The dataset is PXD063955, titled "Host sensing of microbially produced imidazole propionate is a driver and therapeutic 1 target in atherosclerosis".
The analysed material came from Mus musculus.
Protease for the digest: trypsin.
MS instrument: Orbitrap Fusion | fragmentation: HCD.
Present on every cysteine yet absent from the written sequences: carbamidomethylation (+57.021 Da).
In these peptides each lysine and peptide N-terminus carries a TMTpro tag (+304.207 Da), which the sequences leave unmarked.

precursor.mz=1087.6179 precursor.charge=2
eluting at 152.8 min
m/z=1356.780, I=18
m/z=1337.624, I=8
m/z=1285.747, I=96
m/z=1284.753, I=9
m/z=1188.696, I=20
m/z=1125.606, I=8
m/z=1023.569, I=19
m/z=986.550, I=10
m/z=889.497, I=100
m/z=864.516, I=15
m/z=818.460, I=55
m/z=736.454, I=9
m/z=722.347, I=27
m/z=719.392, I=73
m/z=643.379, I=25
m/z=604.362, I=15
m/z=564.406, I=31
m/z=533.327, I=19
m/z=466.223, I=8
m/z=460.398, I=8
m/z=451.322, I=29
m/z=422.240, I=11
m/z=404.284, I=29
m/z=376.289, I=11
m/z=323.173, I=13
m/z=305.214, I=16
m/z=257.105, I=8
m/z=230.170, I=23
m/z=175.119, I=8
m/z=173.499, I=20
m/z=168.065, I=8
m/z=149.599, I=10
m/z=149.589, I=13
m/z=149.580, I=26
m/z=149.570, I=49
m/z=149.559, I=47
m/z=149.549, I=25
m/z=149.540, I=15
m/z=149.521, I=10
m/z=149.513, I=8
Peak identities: 451.322 (y1 +K), 564.406 (y2 +L), 736.454 (y4 +GD), 864.516 (y5 +Q), 1188.696 (y8 +PQV), 1285.747 (y9 +P), 643.379 (y9(2+)), 1356.780 (y10 +A), 404.284 (b1 +V), 533.327 (b2 +E), 604.362 (b3 +A), 719.392 (b4 +D), 818.460 (b5 +V), 889.497 (b6 +A), 986.550 (b7 +P), 376.289 (a1), 323.173 (internal-PPQ), 422.240 (internal-PPQV), 305.214 (whole tag)
Sequence: VEADVAPPQVQGDLK - high
Elemental formula: C84[13C]14H162N20[15N]4O30
Theoretical neutral mass: 2173.2240 Da
Backbone bonds with an ion: 11 of 14
From protein: AHNAK nucleoprotein 2 (Ahnak2, A0A7N9VR94)
Order not fixed by the main ion series: P8-V10, G12-D13